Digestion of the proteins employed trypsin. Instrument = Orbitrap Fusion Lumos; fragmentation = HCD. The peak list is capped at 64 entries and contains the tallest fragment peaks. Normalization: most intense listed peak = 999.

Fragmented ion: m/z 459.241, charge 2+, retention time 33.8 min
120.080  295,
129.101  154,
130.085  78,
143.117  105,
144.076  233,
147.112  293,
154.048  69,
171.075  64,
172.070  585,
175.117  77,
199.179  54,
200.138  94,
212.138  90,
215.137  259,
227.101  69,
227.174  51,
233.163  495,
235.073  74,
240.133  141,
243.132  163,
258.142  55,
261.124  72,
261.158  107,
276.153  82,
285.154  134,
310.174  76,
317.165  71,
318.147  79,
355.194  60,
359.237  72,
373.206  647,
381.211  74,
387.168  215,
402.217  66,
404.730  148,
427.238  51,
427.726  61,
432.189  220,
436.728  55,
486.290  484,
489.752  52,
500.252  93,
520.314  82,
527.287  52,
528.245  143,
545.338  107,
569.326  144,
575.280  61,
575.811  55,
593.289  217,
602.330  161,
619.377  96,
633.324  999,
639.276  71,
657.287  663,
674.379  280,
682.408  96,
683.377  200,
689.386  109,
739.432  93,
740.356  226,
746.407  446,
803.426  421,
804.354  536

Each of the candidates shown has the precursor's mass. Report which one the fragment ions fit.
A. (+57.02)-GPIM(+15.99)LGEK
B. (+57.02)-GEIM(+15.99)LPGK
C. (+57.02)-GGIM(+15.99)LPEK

(+57.02)-GGIM(+15.99)LPEK (C). Count the b and y ions that match: 5 for A, 4 for B and 12 for C.

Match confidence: fairly high
Ion assignments:
m/z 129.101: y1-H2O
m/z 130.085: y1-NH3
m/z 144.076: a2
m/z 147.112: y1
m/z 172.070: b2
m/z 227.101: int(PE)
m/z 258.142: y2-H2O
m/z 261.124: int(IM(+15.99))
m/z 276.153: y2
m/z 285.154: b3
m/z 317.165: y5(2+)
m/z 318.147: int(GIM(+15.99))
m/z 355.194: y3-H2O
m/z 373.206: y3
m/z 402.217: y7(2+)
m/z 427.238: p-CH4SO(2+)
m/z 432.189: b4
m/z 486.290: y4
m/z 569.326: y5-CH4SO
m/z 633.324: y5
m/z 682.408: y6-CH4SO
m/z 739.432: y7-CH4SO
m/z 746.407: y6
m/z 803.426: y7